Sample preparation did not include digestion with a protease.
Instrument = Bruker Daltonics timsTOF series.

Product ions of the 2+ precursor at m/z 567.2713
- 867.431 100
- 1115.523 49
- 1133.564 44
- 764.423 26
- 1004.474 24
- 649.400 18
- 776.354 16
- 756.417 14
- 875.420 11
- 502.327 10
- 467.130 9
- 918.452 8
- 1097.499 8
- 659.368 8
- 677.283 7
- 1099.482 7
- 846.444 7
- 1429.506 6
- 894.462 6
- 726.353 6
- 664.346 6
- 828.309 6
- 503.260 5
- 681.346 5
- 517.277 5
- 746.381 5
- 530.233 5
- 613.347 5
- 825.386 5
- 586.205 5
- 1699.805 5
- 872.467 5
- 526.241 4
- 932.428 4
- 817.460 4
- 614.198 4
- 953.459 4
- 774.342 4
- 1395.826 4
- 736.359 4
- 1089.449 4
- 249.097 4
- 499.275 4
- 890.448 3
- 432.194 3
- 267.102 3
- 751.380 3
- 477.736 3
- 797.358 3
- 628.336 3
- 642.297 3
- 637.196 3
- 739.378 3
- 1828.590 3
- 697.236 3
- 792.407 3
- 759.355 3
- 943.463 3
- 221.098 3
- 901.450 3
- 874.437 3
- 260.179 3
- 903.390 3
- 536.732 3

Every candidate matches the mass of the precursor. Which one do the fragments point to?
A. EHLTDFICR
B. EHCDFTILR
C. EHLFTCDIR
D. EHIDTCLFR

(B)

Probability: 0.99
Fragment assignments: {"249.097": "b2-18", "267.102": "b2", "467.130": "b4-18", "502.327": "y4", "614.198": "b5-18", "649.400": "y5", "764.423": "y6", "828.309": "b7-18", "867.431": "y7", "1004.474": "y8"}